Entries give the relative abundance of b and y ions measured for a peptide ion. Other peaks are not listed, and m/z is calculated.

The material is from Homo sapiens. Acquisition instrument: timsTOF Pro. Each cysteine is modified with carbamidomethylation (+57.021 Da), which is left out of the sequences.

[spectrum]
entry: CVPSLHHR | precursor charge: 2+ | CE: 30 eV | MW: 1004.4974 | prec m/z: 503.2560
* 312.178	26 "y2"
* 449.237	25 "y3"
* 562.321	22 "y4"
* 649.353	41 "y5"
* 746.406	100 "y6"
* 831.393	6 "b7"

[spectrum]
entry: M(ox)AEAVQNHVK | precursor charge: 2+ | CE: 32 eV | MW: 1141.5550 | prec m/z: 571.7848
* 246.181	93 "y2"
* 348.122	70 "b3"
* 497.283	55 "y4"
* 625.342	39 "y5"
* 724.410	100 "y6"
* 795.447	74 "y7"
* 924.490	53 "y8"

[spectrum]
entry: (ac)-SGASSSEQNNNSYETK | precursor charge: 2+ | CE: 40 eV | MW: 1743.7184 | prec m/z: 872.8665
* 248.160	34 "y2"
* 258.108	20 "b3"
* 345.140	38 "b4"
* 432.173	56 "b5"
* 519.205	24 "b6"
* 540.266	100 "y4"
* 627.298	37 "y5"
* 648.247	34 "b7"
* 741.341	20 "y6"
* 776.306	43 "b8"
* 855.384	26 "y7"
* 890.349	37 "b9"
* 969.427	28 "y8"
* 1004.392	4 "b10"
* 1097.486	26 "y9"
* 1118.434	28 "b11"
* 1205.467	33 "b12"
* 1226.528	22 "y10"
* 1313.560	28 "y11"
* 1400.592	19 "y12"

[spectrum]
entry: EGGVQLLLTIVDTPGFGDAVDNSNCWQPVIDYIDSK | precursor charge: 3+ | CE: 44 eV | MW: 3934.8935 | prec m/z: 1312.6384
* 625.319	70 "y5"
* 697.388	64 "b7"
* 740.346	80 "y6"
* 853.430	31 "y7"
* 911.520	100 "b9"
* 1049.551	90 "y9"
* 1339.747	24 "b13"

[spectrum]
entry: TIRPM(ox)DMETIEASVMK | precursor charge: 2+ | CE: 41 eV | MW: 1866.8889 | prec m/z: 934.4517
* 278.153	83 "y2"
* 464.254	53 "y4"
* 535.291	39 "y5"
* 730.355	56 "b6"
* 990.438	79 "b8"
* 1204.570	100 "b10"

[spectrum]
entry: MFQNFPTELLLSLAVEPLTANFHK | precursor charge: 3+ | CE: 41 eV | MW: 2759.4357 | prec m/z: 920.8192
* 279.116	12 "b2"
* 284.172	13 "y2"
* 407.175	54 "b3"
* 431.240	13 "y3"
* 464.256	17 "y8²⁺"
* 521.218	23 "b4"
* 528.777	11 "y9²⁺"
* 545.283	18 "y4"
* 578.311	12 "y10²⁺"
* 613.830	23 "y11²⁺"
* 616.320	19 "y5"
* 668.286	58 "b5"
* 670.372	12 "y12²⁺"
* 713.888	12 "y13²⁺"
* 717.368	35 "y6"
* 765.339	9 "b6"
* 770.430	15 "y14²⁺"
* 826.972	26 "y15²⁺"
* 830.452	6 "y7"
* 866.387	9 "b7"
* 883.514	12 "y16²⁺"
* 927.505	100 "y8"
* 948.035	16 "y17²⁺"
* 995.429	19 "b8"
* 998.559	4 "y18²⁺"
* 1047.086	26 "y19²⁺"
* 1056.547	24 "y9"
* 1108.513	19 "b9"
* 1120.620	7 "y20²⁺"
* 1155.616	31 "y10"
* 1177.641	14 "y21²⁺"
* 1221.597	14 "b10"
* 1226.653	26 "y11"
* 1241.671	11 "y22²⁺"
* 1307.672	3 "b23²⁺"
* 1315.205	17 "y23²⁺"
* 1334.681	7 "b11"
* 1339.737	9 "y12"
* 1421.713	5 "b12"
* 1426.769	19 "y13"
* 1539.853	8 "y14"
* 1605.834	5 "b14"

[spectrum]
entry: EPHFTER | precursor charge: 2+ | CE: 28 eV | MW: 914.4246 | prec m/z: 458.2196
* 364.162	37 "b3"
* 405.209	37 "y3"
* 552.278	69 "y4"
* 689.337	100 "y5"
* 741.320	20 "b6"
* 786.389	34 "y6"

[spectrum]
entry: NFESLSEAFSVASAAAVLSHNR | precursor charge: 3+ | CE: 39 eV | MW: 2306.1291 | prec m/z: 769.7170
* 262.119	16 "b2"
* 289.162	23 "y2"
* 363.206	23 "y6²⁺"
* 391.161	30 "b3"
* 398.725	20 "y7²⁺"
* 426.221	13 "y3"
* 434.243	43 "y8²⁺"
* 469.762	26 "y9²⁺"
* 478.193	18 "b4"
* 513.253	74 "y4"
* 513.278	44 "y10²⁺"
* 548.797	23 "y11²⁺"
* 591.277	9 "b5"
* 598.331	19 "y12²⁺"
* 626.337	85 "y5"
* 641.847	35 "y13²⁺"
* 678.309	5 "b6"
* 715.381	26 "y14²⁺"
* 725.405	83 "y6"
* 750.900	11 "y15²⁺"
* 796.442	100 "y7"
* 807.352	17 "b7"
* 815.421	30 "y16²⁺"
* 858.937	67 "y17²⁺"
* 867.480	64 "y8"
* 878.389	11 "b8"
* 915.479	13 "y18²⁺"
* 938.517	51 "y9"
* 958.995	43 "y19²⁺"
* 1023.516	65 "y20²⁺"
* 1025.457	7 "b9"
* 1025.549	11 "y10"
* 1096.586	59 "y11"
* 1097.050	13 "y21²⁺"
* 1112.490	14 "b10"
* 1195.654	40 "y12"
* 1282.686	32 "y13"
* 1429.755	14 "y14"
* 1500.792	8 "y15"
* 1629.834	12 "y16"